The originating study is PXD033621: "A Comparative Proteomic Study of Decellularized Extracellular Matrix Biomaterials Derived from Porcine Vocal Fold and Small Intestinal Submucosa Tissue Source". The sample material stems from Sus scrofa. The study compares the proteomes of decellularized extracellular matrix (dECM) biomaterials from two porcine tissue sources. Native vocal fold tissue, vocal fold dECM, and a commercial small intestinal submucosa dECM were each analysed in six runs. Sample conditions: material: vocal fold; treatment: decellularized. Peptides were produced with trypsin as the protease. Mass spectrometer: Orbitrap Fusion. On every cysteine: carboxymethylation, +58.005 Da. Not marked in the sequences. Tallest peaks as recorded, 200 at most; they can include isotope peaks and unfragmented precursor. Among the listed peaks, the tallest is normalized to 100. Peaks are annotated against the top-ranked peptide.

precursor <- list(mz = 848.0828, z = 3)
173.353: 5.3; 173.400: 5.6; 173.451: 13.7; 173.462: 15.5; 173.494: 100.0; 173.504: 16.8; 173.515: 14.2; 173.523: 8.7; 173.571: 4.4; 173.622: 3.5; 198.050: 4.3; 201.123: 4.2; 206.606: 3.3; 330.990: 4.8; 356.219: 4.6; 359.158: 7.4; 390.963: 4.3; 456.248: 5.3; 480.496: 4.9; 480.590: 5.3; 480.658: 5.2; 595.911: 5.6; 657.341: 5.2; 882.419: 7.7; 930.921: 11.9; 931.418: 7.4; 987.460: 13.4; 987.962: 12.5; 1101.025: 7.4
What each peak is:
m/z 882.419: y_8
m/z 930.921: y_16 2+
m/z 987.460: y_17 2+
m/z 1101.025: y_19 2+
m/z 456.248: b_4
m/z 201.123: a_2
m/z 931.418: y_16 2+ isotope
m/z 987.962: y_17 2+ isotope
Assignment: LDINLLDNVVNCLYHGEGAQQR, probability 60%